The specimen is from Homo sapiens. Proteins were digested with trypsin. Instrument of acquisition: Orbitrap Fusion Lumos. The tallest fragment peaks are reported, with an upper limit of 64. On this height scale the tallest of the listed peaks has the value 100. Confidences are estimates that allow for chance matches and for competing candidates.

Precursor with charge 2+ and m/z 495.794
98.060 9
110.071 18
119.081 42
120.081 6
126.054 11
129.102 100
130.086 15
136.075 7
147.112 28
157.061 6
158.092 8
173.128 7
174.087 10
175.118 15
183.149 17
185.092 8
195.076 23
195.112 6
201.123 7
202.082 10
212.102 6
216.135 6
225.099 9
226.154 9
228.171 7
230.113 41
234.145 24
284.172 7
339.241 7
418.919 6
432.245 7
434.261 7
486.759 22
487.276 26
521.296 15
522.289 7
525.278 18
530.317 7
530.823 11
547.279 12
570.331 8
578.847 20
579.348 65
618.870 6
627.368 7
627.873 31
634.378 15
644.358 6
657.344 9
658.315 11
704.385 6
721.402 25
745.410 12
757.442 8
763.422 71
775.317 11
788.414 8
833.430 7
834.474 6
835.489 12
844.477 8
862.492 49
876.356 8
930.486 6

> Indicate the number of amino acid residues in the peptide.
The peptide is 9 residues long.

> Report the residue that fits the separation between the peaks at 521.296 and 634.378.
A gap of 113.082 fits leucine or isoleucine (L/I), residue mass 113.084.

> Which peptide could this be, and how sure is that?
{"KVEISSLSK": 0.99}

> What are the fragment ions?
147.112  y_1
234.145  y_2
434.261  y_4
521.296  y_5
634.378  y_6
763.422  y_7
862.492  y_8
228.171  b_2
644.358  b_6
757.442  b_7
844.477  b_8
129.102  y_1-18
130.086  y_1-17
216.135  y_2-18
745.410  y_7-18
487.276  precursor-17^2